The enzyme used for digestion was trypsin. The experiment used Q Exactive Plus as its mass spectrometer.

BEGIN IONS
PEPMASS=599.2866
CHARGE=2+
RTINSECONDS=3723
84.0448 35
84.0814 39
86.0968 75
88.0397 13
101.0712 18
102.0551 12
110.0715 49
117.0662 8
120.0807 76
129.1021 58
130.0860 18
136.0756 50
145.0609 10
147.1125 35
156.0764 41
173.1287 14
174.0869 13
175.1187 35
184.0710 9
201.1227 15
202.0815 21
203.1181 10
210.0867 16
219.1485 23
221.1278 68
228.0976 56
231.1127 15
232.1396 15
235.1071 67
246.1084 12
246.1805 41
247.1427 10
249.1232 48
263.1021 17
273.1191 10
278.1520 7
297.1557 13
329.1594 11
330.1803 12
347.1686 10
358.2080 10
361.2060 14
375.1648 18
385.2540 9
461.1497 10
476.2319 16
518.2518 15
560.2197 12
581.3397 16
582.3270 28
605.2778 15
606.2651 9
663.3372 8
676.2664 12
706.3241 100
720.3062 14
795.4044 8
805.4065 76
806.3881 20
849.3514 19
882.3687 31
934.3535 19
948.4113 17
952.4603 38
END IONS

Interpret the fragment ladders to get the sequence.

The precursor at m/z 599.2866 with charge 2+ has a neutral mass of 1196.559 Da.

y series, C-terminal residue first, counted from water plus a proton (19.018):
y1 147.1125: +128.0947 = K
y2 246.1805: +99.0680 = V
y3 361.2060: +115.0255 = D
y4 476.2319: +115.0259 = D
y5 605.2778: +129.0459 = E
y6 706.3241: +101.0463 = T
y8 952.4603: +246.1362 = a gap that could be F + V
Last y ion to MH+: 245.11 = unidentified residues

b series, N-terminal end first, starting from the mass of a proton (1.007):
b2 145.0609: +144.0536 = a gap that could be G + S
b3 246.1084: +101.0475 = T

Sequence with mass gaps: [144.0536]T[246.1362]TEDDVK.

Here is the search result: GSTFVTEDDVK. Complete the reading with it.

144.0536 = GS (calculated 144.053)
246.1362 = FV (calculated 246.137)
Whole peptide: calculated 1196.556 Da, measured 1196.559.

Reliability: near certain
Ions assigned: 706.3241 (y6) | 120.0807 (F immonium) | 129.1021 (y1-H2O) | 228.0976 (b3-H2O) | 246.1805 (y2) | 84.0814 (K-NH3 immonium) | 952.4603 (y8) | 84.0448 (E-H2O immonium) | 147.1125 (y1) | 130.0860 (y1-NH3) | 375.1648 (b4-H2O) | 476.2319 (y4) | 605.2778 (y5) | 518.2518 (y9-H2O++) | 361.2060 (y3) | 88.0397 (D immonium) | 102.0551 (E immonium) | 246.1084 (b3) | 461.1497 (int. TEDD) | 145.0609 (b2) | 117.0662 (a2)